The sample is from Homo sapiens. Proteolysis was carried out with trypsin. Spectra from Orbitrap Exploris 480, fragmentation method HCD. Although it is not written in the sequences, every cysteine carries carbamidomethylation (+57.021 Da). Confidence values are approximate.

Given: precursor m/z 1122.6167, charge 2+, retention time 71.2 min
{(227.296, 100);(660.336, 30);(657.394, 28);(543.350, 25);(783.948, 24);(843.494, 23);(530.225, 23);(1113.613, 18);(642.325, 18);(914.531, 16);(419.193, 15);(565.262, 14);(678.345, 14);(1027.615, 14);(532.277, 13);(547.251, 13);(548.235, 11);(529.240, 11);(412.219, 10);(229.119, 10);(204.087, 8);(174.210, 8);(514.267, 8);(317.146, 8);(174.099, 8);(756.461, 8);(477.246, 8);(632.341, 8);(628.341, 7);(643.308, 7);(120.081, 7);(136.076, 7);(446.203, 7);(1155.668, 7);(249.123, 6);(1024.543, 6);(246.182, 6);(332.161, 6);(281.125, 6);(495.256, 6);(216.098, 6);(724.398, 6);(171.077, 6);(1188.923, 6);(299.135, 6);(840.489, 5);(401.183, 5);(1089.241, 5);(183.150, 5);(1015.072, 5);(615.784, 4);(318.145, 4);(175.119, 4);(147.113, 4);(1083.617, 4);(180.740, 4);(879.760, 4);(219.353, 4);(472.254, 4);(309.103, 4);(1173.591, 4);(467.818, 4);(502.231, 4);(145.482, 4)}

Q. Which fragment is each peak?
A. 147.113: y1, 246.182: y2, 543.350: y5, 657.394: y6, 756.461: y7, 843.494: y8, 914.531: y9, 1027.615: y10, 1155.668: y11, 783.948: y15++, 840.489: y16++, 1015.072: y19++, 216.098: b2, 317.146: b3, 565.262: b5, 678.345: b6, 299.135: b3-H2O, 446.203: b4-H2O, 547.251: b5-H2O, 548.235: b5-NH3, 660.336: b6-H2O, 1113.613: parent-H2O++, 249.123: int. TF, 412.219: int. PLSN, 120.081: Imm-F

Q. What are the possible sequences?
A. QSTFTLPLSNQLASVNPSLVK [98%]

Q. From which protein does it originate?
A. Latent-transforming growth factor beta-binding protein 2 (LTBP2, Q14767), residues 455 to 475.

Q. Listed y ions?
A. y1, y2, y5, y6, y7, y8, y9, y10, y11, y15, y16 and y19.

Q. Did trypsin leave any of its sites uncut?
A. None.

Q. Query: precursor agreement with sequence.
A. The error is +1.2 ppm relative to the theoretical m/z of 1122.6154.